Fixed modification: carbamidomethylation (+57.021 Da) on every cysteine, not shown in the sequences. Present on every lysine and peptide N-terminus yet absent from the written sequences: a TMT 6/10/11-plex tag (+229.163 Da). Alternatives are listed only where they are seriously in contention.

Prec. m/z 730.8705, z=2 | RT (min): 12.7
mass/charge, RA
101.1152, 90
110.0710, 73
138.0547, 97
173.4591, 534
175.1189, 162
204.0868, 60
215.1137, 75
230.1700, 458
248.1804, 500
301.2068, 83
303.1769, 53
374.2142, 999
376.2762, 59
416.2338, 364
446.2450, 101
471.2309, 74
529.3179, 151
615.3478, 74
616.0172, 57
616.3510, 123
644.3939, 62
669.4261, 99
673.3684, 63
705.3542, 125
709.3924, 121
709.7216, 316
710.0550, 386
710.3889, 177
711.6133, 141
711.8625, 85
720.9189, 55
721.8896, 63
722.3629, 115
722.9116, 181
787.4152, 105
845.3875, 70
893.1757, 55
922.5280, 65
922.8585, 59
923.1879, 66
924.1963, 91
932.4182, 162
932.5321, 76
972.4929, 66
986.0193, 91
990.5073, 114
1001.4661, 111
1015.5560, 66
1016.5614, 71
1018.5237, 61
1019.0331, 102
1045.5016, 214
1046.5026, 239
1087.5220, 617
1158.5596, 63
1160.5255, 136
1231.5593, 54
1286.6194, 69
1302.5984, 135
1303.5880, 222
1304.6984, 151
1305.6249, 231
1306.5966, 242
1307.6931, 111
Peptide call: ADLSGNQGN(+0.98)AAGR - 0.99
Modifications: deamidation on N9; Elemental formula: C55[13C]4H98N19[15N]O23; Theoretical neutral mass: 1459.7218 Da; Mass error: +3.2 ppm; Matched intensity: 42%; Bond coverage: 10 of 12; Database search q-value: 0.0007; Species: Homo sapiens; Order taken from the database: Q7-G8, A11-G12
Identified fragments: 175.12 = y1; 303.18 = y3; 374.21 = y4; 845.39 = y9; 932.42 = y10; 1045.50 = y11; 1160.53 = y12; 301.21 = b1; 416.23 = b2; 529.32 = b3; 616.35 = b4; 673.37 = b5; 787.42 = b6; 972.49 = b8; 1087.52 = b9; 1158.56 = b10; 1286.62 = b12; 215.11 = y2-NH3; 230.17 = cleaved tag; 1046.50 = y11+i

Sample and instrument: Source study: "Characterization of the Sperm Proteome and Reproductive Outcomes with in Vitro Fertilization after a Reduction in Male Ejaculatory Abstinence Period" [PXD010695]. Species of origin: Homo sapiens. Recorded for this sample: material: sperm from semen; clinical group: normal. Enzyme used for proteolysis: trypsin. The instrument in this experiment was Orbitrap Fusion; ions were fragmented by HCD.